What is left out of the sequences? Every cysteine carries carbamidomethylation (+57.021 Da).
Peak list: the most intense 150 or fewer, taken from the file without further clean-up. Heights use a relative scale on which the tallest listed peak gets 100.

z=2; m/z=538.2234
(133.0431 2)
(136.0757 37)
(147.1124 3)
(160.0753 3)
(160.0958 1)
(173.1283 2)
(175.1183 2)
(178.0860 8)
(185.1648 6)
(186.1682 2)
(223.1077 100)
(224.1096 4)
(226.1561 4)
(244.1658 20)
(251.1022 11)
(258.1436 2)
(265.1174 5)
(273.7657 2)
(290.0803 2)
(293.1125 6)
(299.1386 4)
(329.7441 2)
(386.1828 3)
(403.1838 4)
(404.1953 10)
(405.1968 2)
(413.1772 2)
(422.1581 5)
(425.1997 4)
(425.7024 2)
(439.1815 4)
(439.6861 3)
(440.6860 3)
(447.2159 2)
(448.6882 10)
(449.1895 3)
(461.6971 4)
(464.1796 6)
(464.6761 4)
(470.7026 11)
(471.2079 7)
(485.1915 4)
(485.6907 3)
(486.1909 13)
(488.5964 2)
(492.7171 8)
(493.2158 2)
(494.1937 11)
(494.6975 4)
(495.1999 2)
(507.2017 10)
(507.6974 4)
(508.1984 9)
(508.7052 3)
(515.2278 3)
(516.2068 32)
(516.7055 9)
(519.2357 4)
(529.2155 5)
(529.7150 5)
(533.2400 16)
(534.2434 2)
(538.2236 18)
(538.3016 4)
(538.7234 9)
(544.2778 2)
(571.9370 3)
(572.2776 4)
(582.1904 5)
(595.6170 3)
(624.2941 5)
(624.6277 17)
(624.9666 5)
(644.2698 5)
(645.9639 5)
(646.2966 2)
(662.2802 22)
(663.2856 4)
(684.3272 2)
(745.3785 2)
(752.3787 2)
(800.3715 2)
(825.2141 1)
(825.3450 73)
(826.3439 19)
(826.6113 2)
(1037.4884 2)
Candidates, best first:
1. SYYEECPK (0.99)
Modified residues: only the fixed ones; Formula: C47H66N10O17S; Theoretical neutral mass: 1074.4328 Da; Share of listed intensity explained: 65%; Source protein: Leucine-rich repeat-containing protein 17 (Lrrc17, Q9CXD9); Organism: Mus musculus
What each peak is:
133.04 Imm-C(cam)
136.08 Imm-Y
147.11 y1
223.11 a2
224.11 a2 iso1
226.16 y2-H2O
244.17 y2
251.10 b2
265.12 internal YE-CO
290.08 internal EC
293.11 internal YE
386.18 y3-H2O
404.20 y3
405.20 y3 iso1
413.18 y6++
422.16 internal YEE
486.19 y7-NH3++
515.23 y4-H2O
516.21 y4-NH3
529.22 precursor-H2O++
529.72 precursor-NH3++
533.24 y4
534.24 y4 iso1
538.22 precursor++
538.72 precursor++ iso1
582.19 internal YEEC
644.27 y5-H2O
662.28 y5
663.29 y5 iso1
825.35 y6
826.34 y6 iso1

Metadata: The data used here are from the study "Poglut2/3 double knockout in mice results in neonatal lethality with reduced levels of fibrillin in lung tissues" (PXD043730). Material from Mus musculus was analysed. The digest was prepared with trypsin. These are HCD spectra acquired on Q Exactive.